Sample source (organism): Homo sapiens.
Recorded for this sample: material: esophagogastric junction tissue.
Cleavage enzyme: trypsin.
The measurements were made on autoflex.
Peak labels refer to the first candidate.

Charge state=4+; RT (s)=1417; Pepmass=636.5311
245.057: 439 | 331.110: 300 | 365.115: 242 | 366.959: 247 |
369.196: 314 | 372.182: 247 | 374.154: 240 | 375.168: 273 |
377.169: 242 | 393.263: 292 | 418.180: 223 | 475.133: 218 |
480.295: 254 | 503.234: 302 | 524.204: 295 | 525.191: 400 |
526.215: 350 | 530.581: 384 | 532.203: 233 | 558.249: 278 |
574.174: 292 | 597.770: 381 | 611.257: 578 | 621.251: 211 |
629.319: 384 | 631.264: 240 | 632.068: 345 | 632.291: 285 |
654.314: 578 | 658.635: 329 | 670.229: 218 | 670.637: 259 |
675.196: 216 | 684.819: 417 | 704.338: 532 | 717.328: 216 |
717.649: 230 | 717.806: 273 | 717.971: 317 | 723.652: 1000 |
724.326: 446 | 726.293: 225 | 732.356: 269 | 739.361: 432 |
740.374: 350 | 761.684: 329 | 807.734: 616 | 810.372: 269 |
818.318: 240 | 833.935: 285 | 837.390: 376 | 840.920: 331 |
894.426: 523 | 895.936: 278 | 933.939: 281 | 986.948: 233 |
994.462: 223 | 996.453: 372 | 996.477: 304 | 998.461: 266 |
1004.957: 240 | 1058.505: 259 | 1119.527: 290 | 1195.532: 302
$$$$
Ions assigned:
mz,ion
837.390,y8
597.770,y11^2+
654.314,y12^2+
739.361,y14^2+
1004.957,y20^2+
723.652,y21^3+
375.168,b3
996.453,y20-NH3^2+
Leading candidate: TC(cam)IC(cam)GSGENSAVLHYGHAGAPNDR
Chance of being right: 0.90
Error: -4.9 ppm; Matched intensity: 18%; Species: Homo sapiens; Measured neutral mass: 2542.095 Da; Cleavage: one end was not made by the enzyme; Order not shown by the fragments: T1-I3, G5-S10, A11-V12, H14-G16, H17-R24